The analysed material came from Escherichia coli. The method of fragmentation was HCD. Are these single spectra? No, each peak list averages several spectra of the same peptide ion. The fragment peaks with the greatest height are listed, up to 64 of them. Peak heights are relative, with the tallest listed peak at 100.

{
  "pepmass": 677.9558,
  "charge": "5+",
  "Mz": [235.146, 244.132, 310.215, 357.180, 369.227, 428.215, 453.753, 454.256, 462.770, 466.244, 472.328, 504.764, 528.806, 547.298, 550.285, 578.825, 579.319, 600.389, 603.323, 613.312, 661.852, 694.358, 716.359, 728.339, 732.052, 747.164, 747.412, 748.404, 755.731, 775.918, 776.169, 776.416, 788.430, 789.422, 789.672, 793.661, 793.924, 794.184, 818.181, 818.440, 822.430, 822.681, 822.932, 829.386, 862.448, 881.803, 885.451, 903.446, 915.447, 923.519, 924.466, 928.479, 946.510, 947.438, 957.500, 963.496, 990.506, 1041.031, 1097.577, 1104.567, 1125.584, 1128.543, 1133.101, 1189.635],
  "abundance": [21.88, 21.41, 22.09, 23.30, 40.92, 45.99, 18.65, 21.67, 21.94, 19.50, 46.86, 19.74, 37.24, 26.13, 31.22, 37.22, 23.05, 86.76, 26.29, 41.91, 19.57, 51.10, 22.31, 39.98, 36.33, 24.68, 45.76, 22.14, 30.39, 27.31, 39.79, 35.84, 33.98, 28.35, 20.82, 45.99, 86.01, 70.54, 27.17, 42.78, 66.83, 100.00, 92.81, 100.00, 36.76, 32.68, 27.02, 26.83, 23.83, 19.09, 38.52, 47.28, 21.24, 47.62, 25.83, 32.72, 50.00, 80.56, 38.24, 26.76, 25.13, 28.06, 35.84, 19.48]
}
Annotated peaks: 472.33 = y4, 600.39 = y5 +Q, 369.23 = y6^2+ +H, 923.52 = y7 +W, 603.32 = y14^3+, 990.51 = y16^2+ +GD, 1041.03 = y17^2+ +T, 694.36 = y17^3+, 1097.58 = y18^2+ +L, 732.05 = y18^3+, 1133.10 = y19^2+ +A, 755.73 = y19^3+, 1189.64 = y20^2+ +L, 881.80 = y22^3+ +HQ, 504.76 = b9^2+, 453.75 = y7-NH3^2+, 862.45 = b8-H2O, 1104.57 = b10-NH3, 903.45 = b17-NH3^2+
Possible sequences:
1. VDADTLKHQLALTGDEDRLELEWHQALLR | 90%
Modified residues: none | Species: Escherichia coli | Order not shown by the fragments: V1-K7, H8-Q9, G14-D15, E16-E22, A26-R29